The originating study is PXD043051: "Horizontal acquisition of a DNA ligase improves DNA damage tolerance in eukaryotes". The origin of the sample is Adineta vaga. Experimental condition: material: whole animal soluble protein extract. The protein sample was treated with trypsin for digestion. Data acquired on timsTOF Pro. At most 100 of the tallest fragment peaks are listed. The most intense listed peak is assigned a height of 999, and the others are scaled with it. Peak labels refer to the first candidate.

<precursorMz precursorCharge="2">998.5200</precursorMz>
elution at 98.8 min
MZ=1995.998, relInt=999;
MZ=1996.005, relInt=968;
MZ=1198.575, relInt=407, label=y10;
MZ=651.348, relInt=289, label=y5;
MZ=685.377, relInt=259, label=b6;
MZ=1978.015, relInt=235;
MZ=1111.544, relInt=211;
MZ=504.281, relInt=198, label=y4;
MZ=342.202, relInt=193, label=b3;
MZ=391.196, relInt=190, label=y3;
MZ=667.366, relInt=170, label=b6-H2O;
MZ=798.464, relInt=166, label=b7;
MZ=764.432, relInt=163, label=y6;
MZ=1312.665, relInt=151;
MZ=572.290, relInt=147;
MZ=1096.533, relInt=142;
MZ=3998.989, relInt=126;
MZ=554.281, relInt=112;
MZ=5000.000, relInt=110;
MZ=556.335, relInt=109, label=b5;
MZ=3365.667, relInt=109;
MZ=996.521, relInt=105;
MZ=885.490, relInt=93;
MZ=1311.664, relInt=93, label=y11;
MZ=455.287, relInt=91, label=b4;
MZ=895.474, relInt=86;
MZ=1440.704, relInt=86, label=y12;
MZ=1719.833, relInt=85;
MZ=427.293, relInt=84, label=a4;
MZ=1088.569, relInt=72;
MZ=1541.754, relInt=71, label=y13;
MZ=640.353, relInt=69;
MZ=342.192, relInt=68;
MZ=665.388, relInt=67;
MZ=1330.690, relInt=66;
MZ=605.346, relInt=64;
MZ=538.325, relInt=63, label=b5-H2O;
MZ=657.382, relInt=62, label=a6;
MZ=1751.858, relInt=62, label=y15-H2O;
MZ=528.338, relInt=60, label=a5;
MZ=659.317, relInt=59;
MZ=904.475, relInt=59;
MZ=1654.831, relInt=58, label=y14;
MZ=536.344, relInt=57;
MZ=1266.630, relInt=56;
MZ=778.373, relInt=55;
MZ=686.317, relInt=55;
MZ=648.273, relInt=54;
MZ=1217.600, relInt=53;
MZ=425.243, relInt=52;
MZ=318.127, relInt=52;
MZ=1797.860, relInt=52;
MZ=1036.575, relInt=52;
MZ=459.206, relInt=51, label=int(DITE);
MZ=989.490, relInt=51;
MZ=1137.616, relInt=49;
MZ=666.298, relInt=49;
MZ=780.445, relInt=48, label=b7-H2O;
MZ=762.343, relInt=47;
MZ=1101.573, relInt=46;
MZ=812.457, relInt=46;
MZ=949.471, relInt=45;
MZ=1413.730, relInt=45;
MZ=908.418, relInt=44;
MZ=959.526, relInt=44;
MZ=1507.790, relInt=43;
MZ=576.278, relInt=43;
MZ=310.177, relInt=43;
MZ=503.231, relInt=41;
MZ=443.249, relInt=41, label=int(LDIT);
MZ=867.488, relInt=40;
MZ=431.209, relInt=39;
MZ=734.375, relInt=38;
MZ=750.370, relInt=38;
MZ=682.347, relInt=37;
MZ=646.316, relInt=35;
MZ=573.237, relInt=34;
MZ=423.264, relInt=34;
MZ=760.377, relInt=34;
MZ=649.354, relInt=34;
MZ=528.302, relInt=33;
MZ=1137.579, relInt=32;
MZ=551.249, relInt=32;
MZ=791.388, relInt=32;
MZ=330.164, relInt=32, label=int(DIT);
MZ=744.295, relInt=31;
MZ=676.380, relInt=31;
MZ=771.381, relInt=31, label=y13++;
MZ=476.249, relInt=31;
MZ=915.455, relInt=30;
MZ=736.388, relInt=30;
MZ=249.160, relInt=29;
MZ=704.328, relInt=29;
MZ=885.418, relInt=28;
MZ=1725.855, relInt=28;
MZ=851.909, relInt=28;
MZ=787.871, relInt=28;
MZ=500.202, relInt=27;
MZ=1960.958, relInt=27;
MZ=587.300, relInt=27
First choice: LLDITELGETM[Oxidation]IFLSER [very strong, 99%]
Modifications: oxidation on M11 | Chemical formula: C88H146N20O30S | Error: +1.0 ppm | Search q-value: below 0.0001 | Stretches of unproven order: L1-D3, G8-M11, S15-R17
Likely co-fragmented peptide: YLSGMNLEEFFEIIYK (2+), giving y2 310.177, y3 423.264, y4 536.344, y5 665.388, y6 812.457, b8 908.418, y7 959.526, y8 1088.569, y10 1330.690, y14 1719.833